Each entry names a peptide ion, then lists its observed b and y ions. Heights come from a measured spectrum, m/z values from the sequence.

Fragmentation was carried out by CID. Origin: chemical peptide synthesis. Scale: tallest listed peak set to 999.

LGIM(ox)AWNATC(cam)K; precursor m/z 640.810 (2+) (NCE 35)
> 284.197: I = 93 = b3
> 297.139: I = 3 = y5(2+)
> 307.143: I = 151 = y2
> 390.179: I = 15 = y6(2+)
> 408.191: I = 338 = y3
> 431.232: I = 319 = b4
> 479.228: I = 264 = y4
> 499.215: I = 292 = y8(2+)
> 502.269: I = 222 = b5
> 555.757: I = 642 = y9(2+)
> 584.268: I = 146 = y10(2+)
> 593.271: I = 579 = y5
> 688.349: I = 231 = b6
> 779.350: I = 842 = y6
> 802.392: I = 110 = b7
> 850.388: I = 999 = y7
> 873.429: I = 141 = b8
> 974.476: I = 71 = b9
> 997.423: I = 657 = y8
> 1110.507: I = 19 = y9
> 1134.507: I = 88 = b10
> 1167.529: I = 88 = y10

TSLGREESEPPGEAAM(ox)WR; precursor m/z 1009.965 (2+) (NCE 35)
> 302.171: I = 2 = b3
> 359.193: I = 7 = b4
> 361.198: I = 11 = y2
> 508.234: I = 5 = y3
> 515.294: I = 35 = b5
> 515.742: I = 35 = y9(2+)
> 543.757: I = 1 = b10(2+)
> 579.271: I = 6 = y4
> 580.264: I = 3 = y10(2+)
> 592.283: I = 9 = b11(2+)
> 620.794: I = 2 = b12(2+)
> 644.336: I = 37 = b6
> 650.308: I = 66 = y5
> 685.315: I = 4 = b13(2+)
> 688.301: I = 4 = y12(2+)
> 720.834: I = 9 = b14(2+)
> 752.822: I = 4 = y13(2+)
> 756.352: I = 11 = b15(2+)
> 773.379: I = 160 = b7
> 779.350: I = 8 = y6
> 830.873: I = 11 = y14(2+)
> 836.372: I = 17 = y7
> 860.411: I = 40 = b8
> 915.926: I = 25 = y16(2+)
> 922.910: I = 14 = b17(2+)
> 933.425: I = 18 = y8
> 989.453: I = 999 = b9
> 1030.477: I = 574 = y9
> 1086.506: I = 20 = b10
> 1159.520: I = 18 = y10
> 1183.559: I = 20 = b11
> 1240.580: I = 15 = b12
> 1246.552: I = 122 = y11
> 1369.623: I = 184 = b13
> 1440.660: I = 43 = b14
> 1504.637: I = 36 = y13
> 1511.697: I = 23 = b15
> 1658.733: I = 9 = b16
> 1717.760: I = 2 = y15
> 1844.812: I = 38 = b17

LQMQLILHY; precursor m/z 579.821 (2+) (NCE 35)
> 182.081: I = 23 = y1
> 242.150: I = 364 = b2
> 273.158: I = 4 = y4(2+)
> 319.140: I = 113 = y2
> 373.190: I = 77 = b3
> 393.729: I = 3 = y6(2+)
> 432.224: I = 219 = y3
> 459.249: I = 25 = y7(2+)
> 489.284: I = 362 = b8(2+)
> 501.249: I = 53 = b4
> 523.279: I = 73 = y8(2+)
> 545.308: I = 256 = y4
> 614.333: I = 114 = b5
> 658.392: I = 170 = y5
> 727.417: I = 110 = b6
> 786.451: I = 177 = y6
> 840.501: I = 70 = b7
> 917.491: I = 999 = y7
> 977.560: I = 54 = b8
> 1045.550: I = 15 = y8

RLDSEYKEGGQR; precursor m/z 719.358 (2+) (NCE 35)
> 270.192: I = 60 = b2
> 337.683: I = 8 = y6(2+)
> 360.199: I = 24 = y3
> 385.219: I = 563 = b3
> 417.220: I = 544 = y4
> 419.214: I = 9 = y7(2+)
> 472.251: I = 31 = b4
> 511.251: I = 2 = b8(2+)
> 527.252: I = 7 = y9(2+)
> 546.263: I = 73 = y5
> 601.294: I = 198 = b5
> 632.302: I = 45 = b11(2+)
> 641.307: I = 34 = y11(2+)
> 674.358: I = 83 = y6
> 764.357: I = 93 = b6
> 837.421: I = 237 = y7
> 892.452: I = 195 = b7
> 966.464: I = 74 = y8
> 1021.495: I = 281 = b8
> 1053.496: I = 999 = y9
> 1078.516: I = 15 = b9
> 1135.538: I = 12 = b10
> 1168.523: I = 54 = y10
> 1263.596: I = 122 = b11
> 1281.607: I = 154 = y11

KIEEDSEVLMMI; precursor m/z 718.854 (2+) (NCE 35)
> 242.186: I = 6 = b2
> 263.142: I = 177 = y2
> 371.229: I = 21 = b3
> 394.183: I = 86 = y3
> 416.190: I = 5 = b7(2+)
> 465.724: I = 9 = b8(2+)
> 500.271: I = 35 = b4
> 507.267: I = 69 = y4
> 522.266: I = 117 = b9(2+)
> 587.787: I = 647 = b10(2+)
> 606.335: I = 99 = y5
> 615.298: I = 45 = b5
> 653.307: I = 999 = b11(2+)
> 702.330: I = 134 = b6
> 735.378: I = 21 = y6
> 822.410: I = 22 = y7
> 831.373: I = 55 = b7
> 930.441: I = 208 = b8
> 937.437: I = 16 = y8
> 1043.526: I = 325 = b9
> 1066.479: I = 14 = y9
> 1174.566: I = 490 = b10
> 1195.522: I = 12 = y10
> 1305.606: I = 43 = b11
> 1308.606: I = 9 = y11

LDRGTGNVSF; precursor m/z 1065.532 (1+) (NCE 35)
> 352.187: I = 1 = y3
> 385.219: I = 33 = b3
> 442.241: I = 7 = b4
> 466.230: I = 2 = y4
> 523.251: I = 5 = y5
> 543.289: I = 10 = b5
> 600.310: I = 12 = b6
> 624.299: I = 4 = y6
> 681.320: I = 21 = y7
> 714.353: I = 40 = b7
> 813.421: I = 39 = b8
> 837.421: I = 999 = y8
> 900.453: I = 88 = b9
> 952.448: I = 17 = y9

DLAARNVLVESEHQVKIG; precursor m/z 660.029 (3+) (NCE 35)
> 189.123: I = 21 = y2
> 229.118: I = 75 = b2
> 264.150: I = 9 = b5(2+)
> 300.155: I = 74 = b3
> 317.218: I = 64 = y3
> 321.172: I = 10 = b6(2+)
> 341.206: I = 88 = y6(2+)
> 370.706: I = 54 = b7(2+)
> 371.193: I = 49 = b4
> 416.287: I = 66 = y4
> 427.248: I = 81 = b8(2+)
> 449.243: I = 55 = y8(2+)
> 527.294: I = 102 = b5
> 541.304: I = 110 = b10(2+)
> 544.345: I = 130 = y5
> 563.299: I = 123 = y10(2+)
> 619.841: I = 112 = y11(2+)
> 641.337: I = 356 = b6
> 649.341: I = 88 = b12(2+)
> 669.375: I = 45 = y12(2+)
> 681.404: I = 110 = y6
> 717.870: I = 163 = b13(2+)
> 726.396: I = 101 = y13(2+)
> 740.405: I = 169 = b7
> 781.900: I = 594 = b14(2+)
> 804.447: I = 172 = y14(2+)
> 810.447: I = 104 = y7
> 831.434: I = 999 = b15(2+)
> 839.965: I = 211 = y15(2+)
> 853.489: I = 210 = b8
> 875.484: I = 166 = y16(2+)
> 895.481: I = 753 = b16(2+)
> 897.479: I = 422 = y8
> 952.557: I = 146 = b9
> 1026.521: I = 86 = y9
> 1081.600: I = 77 = b10
> 1125.590: I = 29 = y10
> 1168.632: I = 9 = b11
> 1238.674: I = 3 = y11
> 1297.675: I = 44 = b12
> 1337.742: I = 1 = y12
> 1434.734: I = 11 = b13
> 1451.785: I = 1 = y13

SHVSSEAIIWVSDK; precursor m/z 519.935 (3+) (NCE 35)
> 147.113: I = 1 = y1
> 175.090: I = 26 = y3(2+)
> 225.098: I = 4 = b2
> 262.140: I = 105 = y2
> 314.140: I = 9 = b6(2+)
> 317.663: I = 116 = y5(2+)
> 324.167: I = 9 = b3
> 349.172: I = 219 = y3
> 374.205: I = 463 = y6(2+)
> 406.201: I = 380 = b8(2+)
> 411.199: I = 18 = b4
> 430.747: I = 80 = y7(2+)
> 448.240: I = 317 = y4
> 462.743: I = 999 = b9(2+)
> 466.266: I = 39 = y8(2+)
> 498.231: I = 66 = b5
> 555.783: I = 322 = b10(2+)
> 574.303: I = 13 = y10(2+)
> 605.317: I = 398 = b11(2+)
> 617.819: I = 10 = y11(2+)
> 627.273: I = 46 = b6
> 634.320: I = 748 = y5
> 648.833: I = 416 = b12(2+)
> 667.354: I = 44 = y12(2+)
> 698.310: I = 321 = b7
> 706.346: I = 71 = b13(2+)
> 747.404: I = 436 = y6
> 811.394: I = 518 = b8
> 860.488: I = 31 = y7
> 924.479: I = 111 = b9
> 931.525: I = 8 = y8
> 1110.558: I = 8 = b10

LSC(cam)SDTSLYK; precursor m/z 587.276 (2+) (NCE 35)
> 201.123: I = 116 = b2
> 306.174: I = 2 = y5(2+)
> 310.176: I = 88 = y2
> 361.154: I = 56 = b3
> 407.203: I = 10 = y7(2+)
> 423.260: I = 60 = y3
> 448.186: I = 35 = b4
> 487.218: I = 999 = y8(2+)
> 510.292: I = 71 = y4
> 530.734: I = 221 = y9(2+)
> 563.213: I = 121 = b5
> 611.340: I = 153 = y5
> 664.261: I = 29 = b6
> 726.367: I = 171 = y6
> 751.293: I = 26 = b7
> 813.399: I = 571 = y7
> 864.377: I = 72 = b8
> 973.430: I = 774 = y8
> 1027.440: I = 79 = b9
> 1060.462: I = 200 = y9